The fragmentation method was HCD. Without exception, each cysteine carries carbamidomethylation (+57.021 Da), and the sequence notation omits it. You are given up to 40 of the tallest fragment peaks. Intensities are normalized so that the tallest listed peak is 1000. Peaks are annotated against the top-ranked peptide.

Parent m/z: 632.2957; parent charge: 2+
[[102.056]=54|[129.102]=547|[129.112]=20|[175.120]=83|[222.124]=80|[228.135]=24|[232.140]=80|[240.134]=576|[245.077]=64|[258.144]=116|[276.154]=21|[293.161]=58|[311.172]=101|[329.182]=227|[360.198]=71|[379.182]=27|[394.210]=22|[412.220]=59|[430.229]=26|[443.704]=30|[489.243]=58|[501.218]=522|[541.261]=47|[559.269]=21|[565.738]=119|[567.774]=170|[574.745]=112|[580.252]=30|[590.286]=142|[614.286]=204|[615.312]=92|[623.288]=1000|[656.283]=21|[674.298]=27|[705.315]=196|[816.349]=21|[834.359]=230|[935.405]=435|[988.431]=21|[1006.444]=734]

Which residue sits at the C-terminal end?
Arginine, written R.

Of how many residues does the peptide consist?
11 residues long.

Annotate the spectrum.
a1 at 102.056, Imm-R at 129.112, y1 at 175.120, y2 at 232.140, b2-H2O at 240.134, internal ED at 245.077, b2 at 258.144, b3-H2O at 311.172, b3 at 329.182, y3 at 360.198, b4-H2O at 412.220, b4 at 430.229, y4 at 489.243, b5-H2O at 541.261, b5 at 559.269, y10²⁺ at 567.774, y5 at 590.286, precursor-H2O²⁺ at 623.288, b6-H2O at 656.283, b6 at 674.298, y6 at 705.315, y7-H2O at 816.349, y7 at 834.359, y8 at 935.405, y9-H2O at 988.431, y9 at 1006.444

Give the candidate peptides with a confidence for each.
{"EKATEDTEQGR": "99%"}

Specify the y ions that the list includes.
y1, y2, y3, y4, y5, y6, y7, y8, y9 and y10.

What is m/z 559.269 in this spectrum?
That's b5 at m/z 559.269, in other words the first 5 residues (EKATE), charge 1+.